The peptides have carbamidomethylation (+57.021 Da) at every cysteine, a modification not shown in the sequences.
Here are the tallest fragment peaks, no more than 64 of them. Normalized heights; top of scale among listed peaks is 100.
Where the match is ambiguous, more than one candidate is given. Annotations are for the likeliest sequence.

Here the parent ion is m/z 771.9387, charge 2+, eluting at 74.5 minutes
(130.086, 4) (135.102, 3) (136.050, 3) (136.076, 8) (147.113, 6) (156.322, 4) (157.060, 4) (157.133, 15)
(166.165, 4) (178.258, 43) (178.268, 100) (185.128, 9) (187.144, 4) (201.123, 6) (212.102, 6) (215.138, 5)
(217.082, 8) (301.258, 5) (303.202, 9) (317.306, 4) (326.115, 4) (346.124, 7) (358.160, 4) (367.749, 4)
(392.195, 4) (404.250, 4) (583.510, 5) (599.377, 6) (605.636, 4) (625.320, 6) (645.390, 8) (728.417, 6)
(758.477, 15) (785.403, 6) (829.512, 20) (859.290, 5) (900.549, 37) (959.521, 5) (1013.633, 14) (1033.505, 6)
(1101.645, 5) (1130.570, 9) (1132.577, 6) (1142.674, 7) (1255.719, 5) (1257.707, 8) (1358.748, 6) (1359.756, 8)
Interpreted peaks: 147.113 is y1, 303.202 is y3, 404.250 is y4, 645.390 is y6, 758.477 is y7, 829.512 is y8, 900.549 is y9, 1013.633 is y10, 1142.674 is y11, 1257.707 is y12, 1358.748 is y13, 185.128 is b2, 785.403 is b8, 130.086 is y1-NH3, 625.320 is b6-H2O, 157.133 is a2, 346.124 is internal TDE, 358.160 is internal DEL, 1359.756 is y13 isotope
Suggested sequence: ALTDELAALQITGVK (firm)
Mods: none | Calculated monoisotopic mass: 1541.8665 Da | Share of listed intensity explained: 41% | Cleavages seen: 11 of 14 | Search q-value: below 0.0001 | Source protein: Estradiol 17-beta-dehydrogenase 11 (HSD17B11, A0A096NDG2) | Precursor neutral mass: 1541.863 Da

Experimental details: Conditions of this sample: organism: Papio (baboon). The proteins were cleaved with trypsin. Acquisition: HCD on Orbitrap Fusion Lumos.